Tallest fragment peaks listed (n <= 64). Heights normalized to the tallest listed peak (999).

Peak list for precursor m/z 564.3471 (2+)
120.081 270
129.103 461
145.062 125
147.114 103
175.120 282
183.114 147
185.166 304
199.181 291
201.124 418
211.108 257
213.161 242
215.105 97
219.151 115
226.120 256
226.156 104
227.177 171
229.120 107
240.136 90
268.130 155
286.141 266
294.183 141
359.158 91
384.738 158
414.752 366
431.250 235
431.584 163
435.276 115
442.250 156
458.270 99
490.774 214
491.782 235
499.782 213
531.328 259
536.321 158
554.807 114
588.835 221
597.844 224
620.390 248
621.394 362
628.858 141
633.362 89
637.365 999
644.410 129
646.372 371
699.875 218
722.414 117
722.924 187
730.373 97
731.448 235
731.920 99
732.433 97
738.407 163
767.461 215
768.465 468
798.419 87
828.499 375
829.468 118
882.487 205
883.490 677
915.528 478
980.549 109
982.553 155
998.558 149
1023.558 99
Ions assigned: y1 (175.120); a2 (185.166); b2 (213.161); y8^2 (414.752); y9^2 (458.270); y5 (531.328); y6 (644.410); y7 (731.448); y8 (828.499); y9 (915.528)
Likeliest peptide: VLSPSLSGVLR (very strong, 99%)
Modified residues: none
Chemical formula: C50H90N14O15
Calculated monoisotopic mass: 1126.6710 Da
Cleavages seen: 6 of 10
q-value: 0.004
From protein: Efflux transporter, RND family, MFP subunit (DEACI_0234, A0A8S0W1N3)
Protein's organism: Acididesulfobacillus acetoxydans
Termini: one end was not made by the enzyme
Residues the ladder does not order: V1-L2, S7-L10

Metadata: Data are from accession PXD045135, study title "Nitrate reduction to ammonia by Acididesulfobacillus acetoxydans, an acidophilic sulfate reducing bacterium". The sample was obtained from Acididesulfobacillus acetoxydans. Conditions of this sample: strain: DSM 29876; material: cells; medium: anoxic basal medium with glycerol and yeast extract; time: mid-exponential phase; treatment: sulfate as electron acceptor (20 mM sulfate). The sample was digested using trypsin. Fragmentation: HCD; instrument: Orbitrap Exploris 480.